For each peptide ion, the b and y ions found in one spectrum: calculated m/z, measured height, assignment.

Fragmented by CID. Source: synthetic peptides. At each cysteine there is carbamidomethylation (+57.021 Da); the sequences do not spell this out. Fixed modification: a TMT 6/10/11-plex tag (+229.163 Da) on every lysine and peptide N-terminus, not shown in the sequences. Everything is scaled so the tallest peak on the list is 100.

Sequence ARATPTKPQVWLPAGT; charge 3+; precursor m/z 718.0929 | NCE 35
345.177 [21] = y(4),
457.308 [1] = b(2),
458.261 [6] = y(5),
592.879 [13] = b(7)++,
629.393 [1] = b(4),
644.340 [2] = y(6),
705.435 [10] = b(9)++,
754.969 [13] = b(10)++,
762.443 [2] = y(12)++,
848.485 [29] = y(14)++,
904.551 [100] = b(12)++,
926.536 [1] = y(15)++,
953.077 [1] = b(13)++,
968.520 [3] = y(9),
988.596 [8] = b(14)++,
1017.107 [2] = b(15)++

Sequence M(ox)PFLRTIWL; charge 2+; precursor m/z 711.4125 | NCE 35
318.181 [10] = y(2),
377.206 [27] = b(1),
431.265 [1] = y(3),
445.760 [7] = b(5)++,
474.258 [3] = b(2),
496.283 [7] = b(6)++,
523.313 [2] = y(8)++,
532.313 [2] = y(4),
552.826 [16] = b(7)++,
621.327 [3] = b(3),
645.865 [32] = b(8)++,
688.414 [9] = y(5),
734.411 [5] = b(4),
801.498 [3] = y(6),
890.512 [1] = b(5),
948.567 [2] = y(7),
1045.619 [100] = y(8),
1104.644 [8] = b(7)

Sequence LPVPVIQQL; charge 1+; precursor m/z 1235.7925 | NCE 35
343.254 [2] = b(1),
388.219 [1] = y(3),
440.307 [7] = b(2),
501.303 [4] = y(4),
539.375 [76] = b(3),
636.428 [3] = b(4),
697.424 [90] = y(6),
735.497 [76] = b(5),
796.493 [2] = y(7),
848.581 [79] = b(6),
893.545 [100] = y(8),
976.639 [71] = b(7),
1104.698 [75] = b(8)

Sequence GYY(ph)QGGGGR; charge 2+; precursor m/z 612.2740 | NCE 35
175.119 [14] = y(1),
232.140 [15] = y(2),
266.135 [2] = y(6)++,
287.192 [32] = b(1),
289.162 [24] = y(3),
346.183 [42] = y(4),
387.650 [9] = y(7)++,
403.205 [39] = y(5),
450.255 [28] = b(2),
469.182 [10] = y(8)++,
531.263 [37] = y(6),
693.285 [36] = b(3),
774.293 [31] = y(7),
821.343 [72] = b(4),
878.365 [79] = b(5),
935.386 [60] = b(6),
937.356 [40] = y(8),
992.408 [45] = b(7),
1049.429 [100] = b(8)

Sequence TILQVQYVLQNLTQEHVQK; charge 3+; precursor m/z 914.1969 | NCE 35
302.205 [3] = y(3)++,
331.218 [12] = b(1),
370.734 [21] = y(4)++,
376.276 [53] = y(1),
435.256 [3] = y(5)++,
444.302 [25] = b(2),
499.285 [6] = y(6)++,
504.334 [96] = y(2),
549.809 [22] = y(7)++,
557.386 [39] = b(3),
603.403 [74] = y(3),
606.351 [13] = y(8)++,
663.372 [22] = y(9)++,
685.445 [91] = b(4),
727.402 [10] = y(10)++,
740.462 [100] = y(4),
783.944 [31] = y(11)++,
784.513 [86] = b(5),
833.478 [21] = y(12)++,
869.504 [66] = y(5),
979.039 [6] = y(14)++,
997.563 [51] = y(6),
1028.573 [10] = y(15)++,
1069.594 [82] = b(16)++,
1075.635 [55] = b(7),
1092.602 [10] = y(16)++,
1098.610 [79] = y(7),
1119.128 [100] = b(17)++,
1149.144 [9] = y(17)++,
1174.703 [92] = b(8),
1183.157 [38] = b(18)++,
1205.686 [10] = y(18)++,
1211.695 [26] = y(8),
1287.787 [48] = b(9),
1325.737 [53] = y(9),
1415.846 [34] = b(10),
1453.796 [18] = y(10),
1529.889 [10] = b(11),
1566.880 [19] = y(11),
1642.973 [16] = b(12),
1665.948 [3] = y(12),
1744.021 [8] = b(13),
1829.012 [1] = y(13),
1872.079 [4] = b(14),
1957.070 [1] = y(14)

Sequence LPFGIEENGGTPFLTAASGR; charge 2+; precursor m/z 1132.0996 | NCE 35
343.254 [22] = b(1),
390.210 [4] = y(4),
440.307 [2] = b(2),
461.247 [7] = y(5),
562.294 [13] = y(6),
587.375 [10] = b(3),
644.397 [17] = b(4),
675.378 [11] = y(7),
757.481 [18] = b(5),
822.447 [3] = y(8),
886.524 [21] = b(6),
912.450 [1] = y(18)++,
919.500 [74] = y(9),
960.976 [48] = y(19)++,
1015.566 [18] = b(7),
1020.547 [11] = y(10),
1077.569 [15] = y(11),
1134.590 [11] = y(12),
1186.631 [5] = b(9),
1243.652 [7] = b(10),
1248.633 [39] = y(13),
1344.700 [25] = b(11),
1377.676 [32] = y(14),
1506.718 [37] = y(15),
1588.821 [4] = b(13),
1619.802 [8] = y(16),
1676.824 [18] = y(17),
1701.905 [5] = b(14),
1802.953 [2] = b(15),
1823.892 [5] = y(18),
1873.990 [2] = b(16),
1920.945 [100] = y(19),
1945.027 [2] = b(17)

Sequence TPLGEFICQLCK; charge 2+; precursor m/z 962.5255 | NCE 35
331.218 [27] = b(1),
376.276 [14] = y(1),
536.306 [36] = y(2),
541.355 [10] = b(3),
598.376 [9] = b(4),
599.320 [2] = y(7)++,
649.390 [26] = y(3),
692.352 [2] = y(9)++,
727.419 [35] = b(5),
748.894 [2] = y(10)++,
777.449 [21] = y(4),
797.420 [53] = y(11)++,
874.487 [30] = b(6),
937.480 [68] = y(5),
987.571 [21] = b(7),
1050.564 [37] = y(6),
1147.602 [8] = b(8),
1197.632 [48] = y(7),
1275.661 [14] = b(9),
1326.675 [12] = y(8),
1383.696 [29] = y(9),
1388.745 [13] = b(10),
1496.780 [5] = y(10),
1548.775 [6] = b(11),
1593.833 [100] = y(11)

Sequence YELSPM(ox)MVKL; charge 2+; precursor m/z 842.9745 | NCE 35
489.360 [25] = y(2),
522.276 [75] = b(2),
635.360 [50] = b(3),
722.392 [100] = b(4),
777.427 [100] = b(9)++,
963.557 [75] = y(6),
1050.589 [50] = y(7),
1163.673 [50] = y(8)

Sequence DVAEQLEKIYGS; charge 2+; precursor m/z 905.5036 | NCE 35
345.197 [85] = b(1),
439.219 [3] = y(4),
444.266 [16] = b(2),
463.263 [2] = y(6)++,
515.303 [8] = b(3),
519.805 [3] = y(7)++,
644.345 [14] = b(4),
683.874 [11] = y(10)++,
686.398 [85] = b(8)++,
733.409 [8] = y(11)++,
742.940 [66] = b(9)++,
772.404 [19] = b(5),
796.477 [67] = y(5),
824.472 [95] = b(10)++,
852.982 [100] = b(11)++,
885.488 [27] = b(6),
925.519 [14] = y(6),
1014.531 [26] = b(7),
1038.603 [11] = y(7),
1166.662 [13] = y(8),
1295.704 [7] = y(9),
1366.742 [15] = y(10),
1371.788 [3] = b(8),
1465.810 [93] = y(11)

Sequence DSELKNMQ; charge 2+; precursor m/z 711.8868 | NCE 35
345.197 [24] = b(1),
432.229 [7] = b(2),
516.310 [30] = b(5)++,
539.792 [2] = y(7)++,
561.272 [26] = b(3),
573.332 [100] = b(6)++,
638.852 [87] = b(7)++,
674.356 [12] = b(4),
749.418 [14] = y(4),
862.502 [24] = y(5),
991.544 [8] = y(6),
1031.614 [4] = b(5),
1078.576 [31] = y(7),
1145.657 [2] = b(6),
1276.697 [6] = b(7)

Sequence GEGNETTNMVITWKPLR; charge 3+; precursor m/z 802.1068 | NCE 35
287.192 [5] = b(1),
288.203 [2] = y(2),
371.760 [2] = y(4)++,
385.256 [20] = y(3),
416.234 [14] = b(2),
464.800 [9] = y(5)++,
473.256 [100] = b(3),
515.324 [20] = y(6)++,
571.866 [24] = y(7)++,
587.299 [22] = b(4),
621.400 [6] = y(8)++,
686.920 [74] = y(9)++,
716.341 [53] = b(5),
742.514 [32] = y(4),
743.942 [61] = y(10)++,
794.466 [20] = y(11)++,
817.389 [12] = b(6),
844.990 [21] = y(12)++,
909.511 [17] = y(13)++,
918.437 [24] = b(7),
928.593 [44] = y(5),
966.532 [36] = y(14)++,
995.043 [26] = y(15)++,
1010.532 [50] = b(14)++,
1029.641 [52] = y(6),
1032.479 [29] = b(8),
1059.564 [2] = y(16)++,
1115.601 [38] = b(16)++,
1142.725 [57] = y(7),
1163.520 [17] = b(9),
1241.793 [24] = y(8),
1262.588 [16] = b(10),
1372.834 [7] = y(9),
1375.672 [9] = b(11),
1486.877 [7] = y(10),
1688.972 [1] = y(12),
1932.057 [2] = y(14)

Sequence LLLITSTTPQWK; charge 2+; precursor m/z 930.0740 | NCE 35
343.254 [21] = b(1),
376.276 [11] = y(1),
456.338 [41] = b(2),
562.355 [17] = y(2),
569.422 [67] = b(3),
682.506 [51] = b(4),
690.414 [3] = y(3),
783.554 [26] = b(5),
787.466 [100] = y(4),
870.586 [13] = b(6),
888.514 [29] = y(5),
971.634 [7] = b(7),
989.562 [23] = y(6),
1072.682 [14] = b(8),
1076.594 [38] = y(7),
1177.641 [80] = y(8),
1290.725 [43] = y(9),
1297.793 [5] = b(10),
1403.810 [23] = y(10),
1483.872 [4] = b(11),
1516.894 [14] = y(11)

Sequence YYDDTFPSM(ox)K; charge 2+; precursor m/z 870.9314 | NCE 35
376.276 [11] = y(1),
393.234 [12] = b(1),
523.311 [2] = y(2),
556.297 [9] = b(2),
610.343 [3] = y(3),
671.324 [89] = b(3),
707.396 [44] = y(4),
786.351 [100] = b(4),
854.464 [28] = y(5),
887.398 [15] = b(5),
955.512 [53] = y(6),
1034.467 [49] = b(6),
1070.539 [45] = y(7),
1131.520 [2] = b(7),
1185.566 [8] = y(8),
1218.552 [4] = b(8),
1348.629 [11] = y(9),
1365.587 [3] = b(9)